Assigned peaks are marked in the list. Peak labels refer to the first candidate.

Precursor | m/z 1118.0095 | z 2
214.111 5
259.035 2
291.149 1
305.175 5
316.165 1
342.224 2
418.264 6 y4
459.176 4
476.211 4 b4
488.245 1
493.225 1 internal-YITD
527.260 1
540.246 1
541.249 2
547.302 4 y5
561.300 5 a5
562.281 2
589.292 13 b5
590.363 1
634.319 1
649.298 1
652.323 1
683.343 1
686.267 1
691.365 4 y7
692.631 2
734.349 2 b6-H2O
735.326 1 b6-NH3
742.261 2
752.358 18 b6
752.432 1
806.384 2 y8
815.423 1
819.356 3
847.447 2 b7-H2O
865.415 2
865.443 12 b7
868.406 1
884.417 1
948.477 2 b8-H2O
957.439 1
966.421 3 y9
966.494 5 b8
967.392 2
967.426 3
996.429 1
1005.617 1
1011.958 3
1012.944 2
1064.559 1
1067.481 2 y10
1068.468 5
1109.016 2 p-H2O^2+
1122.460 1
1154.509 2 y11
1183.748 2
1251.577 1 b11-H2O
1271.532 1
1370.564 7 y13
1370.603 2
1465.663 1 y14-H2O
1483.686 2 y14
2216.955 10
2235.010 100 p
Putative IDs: {"NVFDLYITDSTC(+57.02)DGSELSAK": "99%"}
Modifications: carbamidomethylation on C12
Precursor mass error: -0.2 ppm
Cleavages seen: 12 of 19
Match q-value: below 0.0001
Observed mass: 2234.004 Da
Residues whose order the peaks leave open: N1-D4, G14-S15, L17-K20

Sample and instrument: Digestion was done with trypsin.